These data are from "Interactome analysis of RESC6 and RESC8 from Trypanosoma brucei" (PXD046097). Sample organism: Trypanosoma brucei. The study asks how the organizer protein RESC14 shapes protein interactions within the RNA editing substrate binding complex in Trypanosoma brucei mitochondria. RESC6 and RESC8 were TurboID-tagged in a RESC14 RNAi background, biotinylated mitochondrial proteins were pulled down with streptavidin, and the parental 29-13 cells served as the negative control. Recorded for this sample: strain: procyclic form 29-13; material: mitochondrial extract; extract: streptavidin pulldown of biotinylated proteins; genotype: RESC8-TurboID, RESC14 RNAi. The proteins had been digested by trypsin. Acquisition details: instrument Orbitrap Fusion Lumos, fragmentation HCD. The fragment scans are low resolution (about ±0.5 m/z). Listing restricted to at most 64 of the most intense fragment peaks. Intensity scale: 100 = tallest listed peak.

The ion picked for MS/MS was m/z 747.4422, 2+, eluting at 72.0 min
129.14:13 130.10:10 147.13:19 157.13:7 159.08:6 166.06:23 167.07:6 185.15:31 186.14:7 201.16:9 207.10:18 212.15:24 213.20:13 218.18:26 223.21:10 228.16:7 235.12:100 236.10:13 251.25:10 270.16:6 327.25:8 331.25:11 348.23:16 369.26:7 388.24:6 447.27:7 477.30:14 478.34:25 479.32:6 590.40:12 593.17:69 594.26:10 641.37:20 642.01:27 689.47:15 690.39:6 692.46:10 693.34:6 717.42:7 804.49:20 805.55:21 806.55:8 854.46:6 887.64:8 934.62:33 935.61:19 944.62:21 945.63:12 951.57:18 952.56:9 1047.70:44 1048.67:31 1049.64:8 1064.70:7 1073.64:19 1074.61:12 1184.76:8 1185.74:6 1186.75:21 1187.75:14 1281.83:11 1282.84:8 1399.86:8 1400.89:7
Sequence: VIPHIELVDFLAK
ID confidence: 0.99
Formula: C72H116N16O18; Monoisotopic mass: 1492.8654 Da; Error: +3.0 ppm; Matched intensity: 47%; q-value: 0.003; Termini: one end was not made by the enzyme; Order not shown by the fragments: V1-I2, V8-D9
What each peak is: y1-H2O 129.14, y1 147.13, a2 185.15, y2-NH3 201.16, b2 213.20, y2 218.18, y3 331.25, b4 447.27, y4 478.34, y4 iso1 479.32, y10++ or y5 593.17, y11++ 641.37, b6 689.47, b6 iso1 690.39, y6 692.46, y6 iso1 693.34, y7 805.55, y7 iso1 806.55, y8 934.62, y8 iso1 935.61, y9 1047.70, y9 iso1 1048.67, y10 1184.76, y10 iso1 1185.74, y11 1281.83, y11 iso1 1282.84